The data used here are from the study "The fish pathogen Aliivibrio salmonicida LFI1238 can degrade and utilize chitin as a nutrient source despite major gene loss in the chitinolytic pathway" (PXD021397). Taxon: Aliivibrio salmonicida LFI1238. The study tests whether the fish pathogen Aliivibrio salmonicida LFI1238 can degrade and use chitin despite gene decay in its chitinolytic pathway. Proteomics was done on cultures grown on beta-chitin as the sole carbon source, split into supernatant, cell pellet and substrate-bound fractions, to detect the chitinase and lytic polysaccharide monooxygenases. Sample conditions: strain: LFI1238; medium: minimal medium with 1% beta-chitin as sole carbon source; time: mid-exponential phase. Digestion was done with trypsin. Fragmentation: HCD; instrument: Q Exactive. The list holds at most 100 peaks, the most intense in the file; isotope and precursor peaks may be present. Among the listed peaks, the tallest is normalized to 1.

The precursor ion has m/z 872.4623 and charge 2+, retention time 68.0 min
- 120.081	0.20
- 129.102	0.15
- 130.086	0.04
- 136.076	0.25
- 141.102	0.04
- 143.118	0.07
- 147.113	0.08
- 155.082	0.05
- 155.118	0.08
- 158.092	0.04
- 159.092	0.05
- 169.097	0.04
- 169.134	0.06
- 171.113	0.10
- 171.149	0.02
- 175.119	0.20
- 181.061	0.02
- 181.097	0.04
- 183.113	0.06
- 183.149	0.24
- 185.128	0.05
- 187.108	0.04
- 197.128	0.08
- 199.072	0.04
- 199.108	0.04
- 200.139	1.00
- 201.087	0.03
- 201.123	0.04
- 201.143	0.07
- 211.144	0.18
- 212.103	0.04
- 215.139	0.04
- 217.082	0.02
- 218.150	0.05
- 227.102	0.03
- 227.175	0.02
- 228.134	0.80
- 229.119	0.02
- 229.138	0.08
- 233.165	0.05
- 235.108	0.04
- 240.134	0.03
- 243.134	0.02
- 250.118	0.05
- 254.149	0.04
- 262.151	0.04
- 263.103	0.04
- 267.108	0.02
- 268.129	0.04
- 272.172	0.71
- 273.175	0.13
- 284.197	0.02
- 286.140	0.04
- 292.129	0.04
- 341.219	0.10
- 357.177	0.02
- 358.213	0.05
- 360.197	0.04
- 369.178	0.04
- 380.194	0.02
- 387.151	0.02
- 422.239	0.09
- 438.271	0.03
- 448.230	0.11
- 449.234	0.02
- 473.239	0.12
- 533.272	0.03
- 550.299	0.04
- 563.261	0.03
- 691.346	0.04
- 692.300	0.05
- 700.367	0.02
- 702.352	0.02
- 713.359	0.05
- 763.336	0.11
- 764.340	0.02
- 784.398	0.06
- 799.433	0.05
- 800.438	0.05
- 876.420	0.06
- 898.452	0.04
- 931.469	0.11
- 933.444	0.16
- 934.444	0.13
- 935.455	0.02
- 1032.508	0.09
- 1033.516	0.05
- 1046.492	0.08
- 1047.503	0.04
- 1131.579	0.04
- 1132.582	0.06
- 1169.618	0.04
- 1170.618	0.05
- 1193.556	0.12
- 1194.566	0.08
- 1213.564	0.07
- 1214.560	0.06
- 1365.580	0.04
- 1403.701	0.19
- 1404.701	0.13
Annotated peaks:
200.139 a2
228.134 b2
136.076 imm Y
183.149 int. LP-CO
120.081 imm F
1403.701 y12
211.144 int. LP
129.102 y1-H2O
1404.701 y12 iso1
1193.556 y10
473.239 int. PLFD
931.469 y8
341.219 b3
422.239 y4
147.113 y1
1046.492 y9
1194.566 y10 iso1
229.138 b2 iso1
201.143 a2 iso1
784.398 y7
713.359 y6
218.150 y2
358.213 int. PLF
550.299 y5
201.123 y2-NH3
130.086 y1-NH3
691.346 int. PLFDFA
263.103 int. FD
1047.503 y9 iso1
235.108 int. AY
292.129 int. YQ
438.271 b4
533.272 y5-NH3
702.352 y12²⁺
227.175 int. LL
Putative peptide: [+57.0215]-GLLPLFDFAYQGFAK
Confidence: 0.75
Other possibilities: something unlisted, 0.25
Neutral mass: 1742.910 Da